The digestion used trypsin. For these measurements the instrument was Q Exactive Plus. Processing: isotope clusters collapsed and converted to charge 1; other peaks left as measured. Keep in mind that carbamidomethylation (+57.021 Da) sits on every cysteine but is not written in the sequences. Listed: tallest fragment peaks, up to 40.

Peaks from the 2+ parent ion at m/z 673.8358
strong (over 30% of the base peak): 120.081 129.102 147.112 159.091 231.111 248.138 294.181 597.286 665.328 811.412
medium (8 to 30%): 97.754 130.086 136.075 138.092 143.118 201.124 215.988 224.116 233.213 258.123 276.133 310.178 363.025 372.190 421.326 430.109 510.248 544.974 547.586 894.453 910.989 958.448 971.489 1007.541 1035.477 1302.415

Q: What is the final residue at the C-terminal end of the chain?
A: Lysine, K.

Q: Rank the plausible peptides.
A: QFLM[Oxidation]TLSTDFK
Confidence: firm
Also possible: none in contention

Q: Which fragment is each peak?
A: 120.08 = Imm-F, 129.10 = y1-H2O, 130.09 = y1-NH3, 147.11 = y1, 201.12 = internal LS, 248.14 = a2, 258.12 = b2-H2O, 276.13 = b2, 294.18 = y2, 372.19 = b3-NH3, 510.25 = y4, 597.29 = y5, 665.33 = p-NH3++, 811.41 = y7, 894.45 = y8-CH4SO, 958.45 = y8, 1007.54 = y9-CH4SO, 1035.48 = b9-H2O

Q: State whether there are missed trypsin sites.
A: No missed sites.

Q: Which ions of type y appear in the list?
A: y1, y2, y4, y5, y7 and y8.